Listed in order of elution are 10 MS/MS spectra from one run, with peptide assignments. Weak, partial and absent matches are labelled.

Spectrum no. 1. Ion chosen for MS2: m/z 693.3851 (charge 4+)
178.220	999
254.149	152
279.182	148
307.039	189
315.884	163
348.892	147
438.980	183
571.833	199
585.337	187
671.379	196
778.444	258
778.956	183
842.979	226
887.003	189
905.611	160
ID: GTIK[+114.0429]VIDGTSGATLQASALSAKPGGQVK via the M+1 peak
Confidence: possible, 60%
Fragment ions:
mz,ion
585.337,y6+
571.833,y12++
671.379,y14++
778.444,y16++
254.149,b3-H2O+

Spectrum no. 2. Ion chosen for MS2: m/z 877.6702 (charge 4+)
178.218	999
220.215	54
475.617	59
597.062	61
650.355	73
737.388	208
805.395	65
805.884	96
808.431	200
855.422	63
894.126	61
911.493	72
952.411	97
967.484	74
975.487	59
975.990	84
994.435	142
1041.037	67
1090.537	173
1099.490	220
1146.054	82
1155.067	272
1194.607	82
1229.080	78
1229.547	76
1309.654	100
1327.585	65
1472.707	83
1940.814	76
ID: GIDSEGHAANFVETEQIVHYN[+0.9840]GSK[+114.0429]ASFVQTR via the M+1 peak
Confidence: probable, 90%
Theoretical neutral mass: 3505.6498 Da | Residues whose order the peaks leave open: G1-N10, T14-E15, Q16-V18, G22-K24, F27-R31
Fragment ions:
mz,ion
650.355,y5+
737.388,y6+
808.431,y7+
1194.607,y10+
1309.654,y11+
1472.707,y12+
805.395,y13++
975.487,y16++
1090.537,y18++
1155.067,y19++
952.411,b10+
1099.490,b11+
1327.585,b13+
1146.054,y19-H2O++
975.990,y16++ isotope

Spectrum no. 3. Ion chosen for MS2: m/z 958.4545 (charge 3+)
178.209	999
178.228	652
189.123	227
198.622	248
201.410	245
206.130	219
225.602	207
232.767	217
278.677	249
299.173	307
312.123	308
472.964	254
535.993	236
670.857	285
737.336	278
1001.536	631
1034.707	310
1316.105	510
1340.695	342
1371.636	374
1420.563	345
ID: MGDEGGESELLGEDLPLEPSVTK[+114.0429]AER via the M+1 peak
Confidence: possible, 60%
Fragment ions:
mz,ion
1001.536,y8+
1340.695,y11+
670.857,y11++

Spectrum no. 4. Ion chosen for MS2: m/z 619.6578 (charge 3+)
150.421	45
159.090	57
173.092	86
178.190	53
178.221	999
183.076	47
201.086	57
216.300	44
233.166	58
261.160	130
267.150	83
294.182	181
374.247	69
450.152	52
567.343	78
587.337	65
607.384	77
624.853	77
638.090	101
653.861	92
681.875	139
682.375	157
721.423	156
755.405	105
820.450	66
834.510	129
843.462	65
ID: EAFFGGN[+0.9840]GK[+114.0429]INLTVFK
Confidence: probable, 90%
Theoretical neutral mass: 1855.9468 Da | Residues whose order the peaks leave open: E1-A2, G8-K9, L12-V14, F15-K16
Fragment ions:
mz,ion
294.182,y2+
607.384,y5+
721.423,y6+
834.510,y7+
567.343,y9++
624.853,y10++
681.875,y12++
755.405,y13++
201.086,b2+
183.076,b2-H2O+
173.092,a2+
682.375,y12++ isotope

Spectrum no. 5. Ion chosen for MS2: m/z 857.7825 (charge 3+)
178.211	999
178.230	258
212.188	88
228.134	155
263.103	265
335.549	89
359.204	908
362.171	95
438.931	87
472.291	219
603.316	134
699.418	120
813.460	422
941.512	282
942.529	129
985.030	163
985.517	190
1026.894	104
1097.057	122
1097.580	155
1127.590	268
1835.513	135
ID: FDVQLK[+114.0429]DLEK[+114.0429]WQNNLLPSR
Confidence: probable, 85%
Theoretical neutral mass: 2570.3241 Da | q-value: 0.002 | Residues whose order the peaks leave open: F1-D2, Q4-L5, K6-K10, N14-L15, P17-R19
Fragment ions:
mz,ion
359.204,y3+
472.291,y4+
699.418,y6+
813.460,y7+
941.512,y8+
1127.590,y9+
985.030,y14++
263.103,b2+
362.171,b3+
603.316,b5+
228.134,y4-NH3++

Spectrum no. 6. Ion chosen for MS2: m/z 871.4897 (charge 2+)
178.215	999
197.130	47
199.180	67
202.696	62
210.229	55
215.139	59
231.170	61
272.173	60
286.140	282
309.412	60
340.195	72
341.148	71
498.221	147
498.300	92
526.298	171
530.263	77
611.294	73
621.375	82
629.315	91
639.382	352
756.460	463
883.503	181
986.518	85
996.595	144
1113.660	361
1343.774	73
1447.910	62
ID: GDLITEPFLPK[+114.0429]SVLV
Confidence: probable, 90%
Theoretical neutral mass: 1740.9662 Da | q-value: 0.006 | Specificity: one end was not made by the enzyme | Residues whose order the peaks leave open: G1-L3, I4-E6, P7-L9, P10-V13, L14-V15
Fragment ions:
mz,ion
231.170,y2+
756.460,y6+
1113.660,y9+
286.140,b3+
629.315,b6+
986.518,b9+
526.298,internal PK[+114.0429]SV
639.382,internal PK[+114.0429]SVL

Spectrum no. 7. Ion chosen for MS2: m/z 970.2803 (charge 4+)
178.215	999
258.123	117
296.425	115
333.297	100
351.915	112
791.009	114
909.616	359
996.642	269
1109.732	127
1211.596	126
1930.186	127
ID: AWAGSPK[+114.0429]GTIQVITQGTSLK[+114.0429]NAGNC[+57.0215]LSPAVIVGLLK
Confidence: unlikely, 30%
Fragment ions:
mz,ion
909.616,y9+
996.642,y10+
1109.732,y11+
258.123,b2+
1211.596,b11+

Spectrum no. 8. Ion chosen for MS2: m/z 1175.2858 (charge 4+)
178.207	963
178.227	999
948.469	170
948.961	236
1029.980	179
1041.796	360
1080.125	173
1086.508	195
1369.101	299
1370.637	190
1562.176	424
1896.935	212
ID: SLSDIK[+114.0429]GAADEIM[+15.9949]LPC[+57.0215]EFC[+57.0215]EELYPEELLIDHQTSC[+57.0215]NPSR via the M+1 peak
Confidence: possible, 60%
Fragment ions:
mz,ion
1029.980,y17++
1086.508,y18++
1369.101,y22++
1562.176,y25++
1041.796,y25+++

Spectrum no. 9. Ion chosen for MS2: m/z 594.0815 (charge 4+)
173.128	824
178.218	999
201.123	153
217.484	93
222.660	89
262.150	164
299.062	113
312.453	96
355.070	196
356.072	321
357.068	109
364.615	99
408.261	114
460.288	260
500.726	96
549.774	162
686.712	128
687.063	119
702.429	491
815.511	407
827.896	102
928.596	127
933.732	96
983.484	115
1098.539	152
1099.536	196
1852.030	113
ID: SIDPGLKEDTLQ[+0.9840]FLIK[+114.0429]VVSR
Confidence: probable, 85%
Lower-ranked matches: SIDPGLKEDTLQFLIK[+114.0429]VVSR via the M+1 peak (unlikely, 5%)
The extra dalton could be deamidation or an isotope peak.
Theoretical neutral mass: 2372.2951 Da | Residues whose order the peaks leave open: S1-I2, P4-F13, S19-R20
Fragment ions for the first candidate:
mz,ion
262.150,y2+
460.288,y4+
702.429,y5+
815.511,y6+
408.261,y6++
928.596,y7+
686.712,y17+++
201.123,b2+
173.128,a2+

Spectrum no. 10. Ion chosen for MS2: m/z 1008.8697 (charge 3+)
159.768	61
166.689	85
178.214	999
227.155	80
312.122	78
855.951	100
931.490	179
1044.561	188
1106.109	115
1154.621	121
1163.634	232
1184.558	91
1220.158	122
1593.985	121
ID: unassigned

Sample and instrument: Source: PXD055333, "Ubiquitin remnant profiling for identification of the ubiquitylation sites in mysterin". Species sampled: Homo sapiens. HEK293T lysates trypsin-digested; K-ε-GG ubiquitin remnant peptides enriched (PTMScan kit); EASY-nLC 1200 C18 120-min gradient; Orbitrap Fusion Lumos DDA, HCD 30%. Recorded for this sample: strain: HEK293T; material: cells; genotype: mysterin wild type overexpression; extract: K-ε-GG ubiquitin remnant peptide enrichment. The peptides result from digestion with trypsin. Fragmentation was carried out by HCD, with Orbitrap Fusion Lumos as the instrument.